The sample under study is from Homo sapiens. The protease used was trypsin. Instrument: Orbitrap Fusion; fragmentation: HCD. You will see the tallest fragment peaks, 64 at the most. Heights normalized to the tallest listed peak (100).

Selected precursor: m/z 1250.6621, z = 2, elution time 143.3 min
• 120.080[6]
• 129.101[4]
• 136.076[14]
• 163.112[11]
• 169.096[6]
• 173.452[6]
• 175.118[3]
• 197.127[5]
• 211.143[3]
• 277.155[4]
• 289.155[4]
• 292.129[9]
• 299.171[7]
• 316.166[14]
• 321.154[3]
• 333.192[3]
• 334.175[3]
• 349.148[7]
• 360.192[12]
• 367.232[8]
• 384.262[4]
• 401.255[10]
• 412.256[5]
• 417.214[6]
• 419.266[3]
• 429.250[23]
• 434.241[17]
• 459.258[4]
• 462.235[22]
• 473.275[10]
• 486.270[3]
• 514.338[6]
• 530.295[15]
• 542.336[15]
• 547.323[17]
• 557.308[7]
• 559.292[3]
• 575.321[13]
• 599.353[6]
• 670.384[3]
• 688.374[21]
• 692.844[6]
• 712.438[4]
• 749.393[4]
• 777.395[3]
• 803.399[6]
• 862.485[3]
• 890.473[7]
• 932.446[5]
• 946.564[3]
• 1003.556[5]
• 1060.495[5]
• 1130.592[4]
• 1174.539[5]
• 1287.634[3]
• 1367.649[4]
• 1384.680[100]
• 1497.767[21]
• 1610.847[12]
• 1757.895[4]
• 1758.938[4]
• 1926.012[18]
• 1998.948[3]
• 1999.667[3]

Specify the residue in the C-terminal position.
R = arginine.

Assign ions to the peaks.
{"y1 +R": 175.12, "y4 +NLA": 473.28, "y6 +NT": 688.37, "y7 +D": 803.40, "y8 +E": 932.45, "y9 +Q": 1060.50, "y10 +N": 1174.54, "y11 +L": 1287.63, "y12 +P": 1384.68, "y12^2+": 692.84, "y13 +L": 1497.77, "y13^2+": 749.39, "y14 +L": 1610.85, "y15 +F": 1757.90, "y17 +PA": 1926.01, "b3 +GAY": 292.13, "b5 +LG": 462.24, "b6 +L": 575.32, "b9 +PAF": 890.47, "b10 +L": 1003.56, "y12-NH3": 1367.65, "b6-H2O": 557.31, "a5": 434.24, "a6": 547.32, "a9": 862.49, "internal PA": 169.10, "internal LP": 211.14, "internal YL": 277.16, "internal NLA": 299.17, "internal PAF": 316.17, "internal YLG": 334.18, "internal LPAF": 429.25, "internal PAFLL": 542.34, "imm. F": 120.08, "imm. Y": 136.08}

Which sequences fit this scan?
GAYLGLPAFLLPLNQEDNTNLAR
Chance of being right: 98%

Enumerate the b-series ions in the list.
b3, b5, b6, b9 and b10.